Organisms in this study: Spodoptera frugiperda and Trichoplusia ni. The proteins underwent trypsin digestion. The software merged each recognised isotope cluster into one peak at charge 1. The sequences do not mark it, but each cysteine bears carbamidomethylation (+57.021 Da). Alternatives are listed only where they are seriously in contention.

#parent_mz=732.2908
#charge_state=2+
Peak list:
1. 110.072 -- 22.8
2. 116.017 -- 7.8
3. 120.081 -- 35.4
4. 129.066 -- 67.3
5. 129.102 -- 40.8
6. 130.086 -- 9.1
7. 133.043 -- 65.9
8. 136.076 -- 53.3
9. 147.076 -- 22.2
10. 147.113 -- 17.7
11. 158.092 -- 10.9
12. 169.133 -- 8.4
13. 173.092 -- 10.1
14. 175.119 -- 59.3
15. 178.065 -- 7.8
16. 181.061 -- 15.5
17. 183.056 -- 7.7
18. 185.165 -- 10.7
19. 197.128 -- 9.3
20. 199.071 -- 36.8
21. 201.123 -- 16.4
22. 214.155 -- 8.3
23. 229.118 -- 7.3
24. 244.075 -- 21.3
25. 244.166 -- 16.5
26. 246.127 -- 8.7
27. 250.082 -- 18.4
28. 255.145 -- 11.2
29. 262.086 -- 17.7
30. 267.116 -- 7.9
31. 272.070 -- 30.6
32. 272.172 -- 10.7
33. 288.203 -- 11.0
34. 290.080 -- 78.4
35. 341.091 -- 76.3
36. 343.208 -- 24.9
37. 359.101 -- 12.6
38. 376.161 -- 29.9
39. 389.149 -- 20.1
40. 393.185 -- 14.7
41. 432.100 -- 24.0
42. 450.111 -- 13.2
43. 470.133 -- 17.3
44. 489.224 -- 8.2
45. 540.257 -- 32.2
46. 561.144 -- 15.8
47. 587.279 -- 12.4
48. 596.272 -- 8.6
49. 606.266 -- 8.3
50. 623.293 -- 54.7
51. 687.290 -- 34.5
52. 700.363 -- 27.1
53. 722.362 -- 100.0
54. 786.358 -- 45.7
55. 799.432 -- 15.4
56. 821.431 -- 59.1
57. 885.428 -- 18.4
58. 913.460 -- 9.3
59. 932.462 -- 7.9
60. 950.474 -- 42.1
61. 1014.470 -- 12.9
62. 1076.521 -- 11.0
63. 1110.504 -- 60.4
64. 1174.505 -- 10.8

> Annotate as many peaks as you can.
175.12 is y1 +R; 393.19 is y2 +W(+31.99); 540.26 is y3 +F; 687.29 is y4 +M(+15.99); 786.36 is y5 +V; 885.43 is y6 +V; 1014.47 is y7 +E; 1174.51 is y8 +C; 290.08 is b2 +EC; 450.11 is b3 +C; 158.09 is y1-NH3; 376.16 is y2-NH3; 623.29 is y4-CH4SO; 722.36 is y5-CH4SO; 821.43 is y6-CH4SO; 950.47 is y7-CH4SO; 1110.50 is y8-CH4SO; 272.07 is b2-H2O; 432.10 is b3-H2O; 561.14 is b4-H2O; 262.09 is a2; 389.15 is internal-CEV; 120.08 is immonium F; 133.04 is immonium C(cam)

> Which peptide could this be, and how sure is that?
ECCEVVM(+15.99)FW(+31.99)R, 90%

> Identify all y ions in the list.
y1, y2, y3, y4, y5, y6, y7 and y8.

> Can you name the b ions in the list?
b2 and b3.